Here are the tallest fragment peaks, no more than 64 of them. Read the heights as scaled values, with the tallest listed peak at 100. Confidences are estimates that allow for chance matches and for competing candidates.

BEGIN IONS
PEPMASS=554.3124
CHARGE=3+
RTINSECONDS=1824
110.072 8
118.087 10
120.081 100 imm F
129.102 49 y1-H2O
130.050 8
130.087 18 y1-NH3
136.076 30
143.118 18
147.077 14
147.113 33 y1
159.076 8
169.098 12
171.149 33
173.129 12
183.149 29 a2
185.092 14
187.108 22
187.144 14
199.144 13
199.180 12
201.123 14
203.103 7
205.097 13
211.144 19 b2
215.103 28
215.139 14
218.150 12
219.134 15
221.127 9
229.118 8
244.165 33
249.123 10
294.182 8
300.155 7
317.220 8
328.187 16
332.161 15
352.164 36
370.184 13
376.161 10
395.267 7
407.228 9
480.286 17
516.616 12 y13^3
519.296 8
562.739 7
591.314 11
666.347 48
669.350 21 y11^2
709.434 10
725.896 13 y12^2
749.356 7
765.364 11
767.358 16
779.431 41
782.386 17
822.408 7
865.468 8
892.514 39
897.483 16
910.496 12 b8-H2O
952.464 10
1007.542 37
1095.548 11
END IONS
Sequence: IPLTFLQDKEELSK (doubtful)

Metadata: Species: Saccharomyces cerevisiae. Experimental condition: material: affinity-purified protein complexes from cell lysate; medium: YPD rich medium; time: grown to OD600 1.0; extract: anti-FLAG or IgG bead affinity purification, on-bead trypsin digest. Protease used: trypsin. The measurements used Q Exactive HF as the mass spectrometer and HCD for fragmentation.